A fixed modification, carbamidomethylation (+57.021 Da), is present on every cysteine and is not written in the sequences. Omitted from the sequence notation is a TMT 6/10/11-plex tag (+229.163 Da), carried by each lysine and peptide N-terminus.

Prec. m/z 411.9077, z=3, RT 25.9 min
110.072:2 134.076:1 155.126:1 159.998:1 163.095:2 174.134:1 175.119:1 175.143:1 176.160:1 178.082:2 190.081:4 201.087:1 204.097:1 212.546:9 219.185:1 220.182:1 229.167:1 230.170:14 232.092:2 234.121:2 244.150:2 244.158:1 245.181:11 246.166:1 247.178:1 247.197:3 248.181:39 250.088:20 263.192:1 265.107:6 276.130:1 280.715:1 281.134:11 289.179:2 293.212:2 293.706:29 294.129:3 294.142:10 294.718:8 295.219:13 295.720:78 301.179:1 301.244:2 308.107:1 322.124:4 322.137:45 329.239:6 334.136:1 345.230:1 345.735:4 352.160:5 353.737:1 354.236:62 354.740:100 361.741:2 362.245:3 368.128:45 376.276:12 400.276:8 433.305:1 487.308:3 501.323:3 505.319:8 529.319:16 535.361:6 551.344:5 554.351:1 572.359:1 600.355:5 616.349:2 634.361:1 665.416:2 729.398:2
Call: VAEAEEK
Conf.: high
PTMs: only the fixed ones
Monoisotopic mass: 1232.7018 Da
Precursor error: -0.4 ppm
Source protein: Co-chaperonin GroES (groES, P22880)
Location: 22-28
Residues the ladder does not order: none
Peak annotations:
- cleaved tag, 230.170
- y2-H2O(2+), 244.158
- a1, 301.244
- b1, 329.239
- y1, 376.276
- b2, 400.276
- y2-H2O, 487.308
- a3, 501.323
- y2, 505.319
- b3, 529.319
- a4, 572.359
- b4, 600.355
- y3-H2O, 616.349
- y3, 634.361
- b5, 729.398

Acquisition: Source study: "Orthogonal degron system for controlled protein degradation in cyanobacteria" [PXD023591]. This one is from Synechococcus elongatus PCC 7942 = FACHB-805. Sample conditions: strain: PCC 7942; method: TMT labelling, nanoLC-MS/MS Q Exactive HF-X, HCD DDA; mixed conditions: uninduced, 2 h induced, 4 h induced degron system (3 replicates each). Digestion was done with trypsin.